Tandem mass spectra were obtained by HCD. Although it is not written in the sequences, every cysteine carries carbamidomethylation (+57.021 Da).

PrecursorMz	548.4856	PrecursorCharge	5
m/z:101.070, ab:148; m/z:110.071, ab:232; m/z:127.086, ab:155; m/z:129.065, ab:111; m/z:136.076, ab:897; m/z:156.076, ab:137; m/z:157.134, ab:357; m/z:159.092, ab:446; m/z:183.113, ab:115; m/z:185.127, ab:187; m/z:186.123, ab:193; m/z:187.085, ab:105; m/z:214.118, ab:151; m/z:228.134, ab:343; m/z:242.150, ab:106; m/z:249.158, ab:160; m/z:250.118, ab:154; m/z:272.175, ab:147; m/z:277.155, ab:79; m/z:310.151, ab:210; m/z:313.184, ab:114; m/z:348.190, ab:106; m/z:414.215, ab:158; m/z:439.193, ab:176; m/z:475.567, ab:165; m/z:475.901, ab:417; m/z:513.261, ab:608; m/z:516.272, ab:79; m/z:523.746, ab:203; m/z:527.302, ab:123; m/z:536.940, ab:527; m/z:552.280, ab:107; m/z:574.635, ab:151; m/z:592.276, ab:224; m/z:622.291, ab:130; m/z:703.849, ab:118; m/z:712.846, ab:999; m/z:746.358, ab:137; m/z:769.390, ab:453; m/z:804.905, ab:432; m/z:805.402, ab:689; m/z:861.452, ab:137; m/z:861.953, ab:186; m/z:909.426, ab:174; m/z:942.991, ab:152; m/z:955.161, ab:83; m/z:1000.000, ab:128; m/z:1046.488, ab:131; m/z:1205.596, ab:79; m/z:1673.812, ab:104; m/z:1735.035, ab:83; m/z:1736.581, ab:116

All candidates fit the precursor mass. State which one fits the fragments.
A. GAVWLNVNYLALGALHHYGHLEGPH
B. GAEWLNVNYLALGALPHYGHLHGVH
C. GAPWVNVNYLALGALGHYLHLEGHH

A (GAVWLNVNYLALGALHHYGHLEGPH).

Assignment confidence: 99%
Labelled peaks: 156.076 y1 | 310.151 y3 | 439.193 y4 | 552.280 y5 | 746.358 y7 | 909.426 y8 | 1046.488 y9 | 523.746 y9^2 | 592.276 y10^2 | 712.846 y13^2 | 475.567 y13^3 | 769.390 y14^2 | 513.261 y14^3 | 804.905 y15^2 | 536.940 y15^3 | 861.452 y16^2 | 574.635 y16^3 | 942.991 y17^2 | 1000.000 y18^2 | 129.065 b2 | 228.134 b3 | 414.215 b4 | 527.302 b5 | 703.849 y13-H2O^2 | 101.070 a2 | 157.134 internal LA-CO | 185.127 internal LA | 186.123 internal NV-CO | 214.118 internal NV | 242.150 internal ALG | 249.158 internal YL-CO | 277.155 internal YL | 348.190 internal YLA | 110.071 imm(H) | 136.076 imm(Y) | 159.092 imm(W) | 805.402 y15^2 iso1 | 861.953 y16^2 iso1